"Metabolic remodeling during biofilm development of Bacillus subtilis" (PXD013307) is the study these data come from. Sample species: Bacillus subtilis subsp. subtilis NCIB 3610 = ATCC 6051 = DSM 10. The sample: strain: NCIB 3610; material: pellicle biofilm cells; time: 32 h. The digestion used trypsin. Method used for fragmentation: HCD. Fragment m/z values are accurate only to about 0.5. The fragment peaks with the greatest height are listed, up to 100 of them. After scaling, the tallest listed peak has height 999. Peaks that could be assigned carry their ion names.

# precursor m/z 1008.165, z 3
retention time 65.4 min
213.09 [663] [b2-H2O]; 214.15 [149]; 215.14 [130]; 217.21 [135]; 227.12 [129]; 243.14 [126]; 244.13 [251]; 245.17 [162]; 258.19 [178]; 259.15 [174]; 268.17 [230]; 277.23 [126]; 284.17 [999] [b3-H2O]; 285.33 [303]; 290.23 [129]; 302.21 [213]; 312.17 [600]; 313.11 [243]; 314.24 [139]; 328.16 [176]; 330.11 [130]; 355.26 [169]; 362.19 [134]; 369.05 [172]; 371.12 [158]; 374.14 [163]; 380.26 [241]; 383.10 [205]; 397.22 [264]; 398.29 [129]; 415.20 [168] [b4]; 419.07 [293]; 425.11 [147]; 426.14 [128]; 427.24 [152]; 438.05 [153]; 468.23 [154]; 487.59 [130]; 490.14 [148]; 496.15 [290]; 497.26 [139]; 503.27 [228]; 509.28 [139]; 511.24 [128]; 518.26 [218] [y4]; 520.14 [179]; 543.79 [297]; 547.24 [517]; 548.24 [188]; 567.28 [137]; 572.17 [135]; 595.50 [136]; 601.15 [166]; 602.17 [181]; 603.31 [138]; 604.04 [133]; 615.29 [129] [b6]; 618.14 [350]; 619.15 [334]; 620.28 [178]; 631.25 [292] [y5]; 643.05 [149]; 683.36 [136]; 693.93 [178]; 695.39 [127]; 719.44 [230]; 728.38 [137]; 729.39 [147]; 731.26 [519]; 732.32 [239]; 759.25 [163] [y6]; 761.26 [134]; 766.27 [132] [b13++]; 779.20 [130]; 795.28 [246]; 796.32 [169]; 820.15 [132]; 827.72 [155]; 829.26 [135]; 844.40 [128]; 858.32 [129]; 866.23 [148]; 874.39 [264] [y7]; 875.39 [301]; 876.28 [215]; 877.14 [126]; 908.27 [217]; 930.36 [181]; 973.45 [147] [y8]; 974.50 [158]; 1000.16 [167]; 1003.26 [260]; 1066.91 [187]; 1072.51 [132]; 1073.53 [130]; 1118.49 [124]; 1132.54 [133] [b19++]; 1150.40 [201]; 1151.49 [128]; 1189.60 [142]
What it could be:
1. ETALEAFEHQDYPFEELVDKLELTR [99%]
Chemical formula: C136H204N32O46
Share of listed intensity explained: 17%
Protein match: Plipastatin synthase subunit A (ppsA, P39845)
Taxon: Bacillus subtilis
Precursor neutral mass: 3021.473 Da
Stretches of unproven order: E1-L4, E5-A6, F7-P13, F14-L17, E22-R25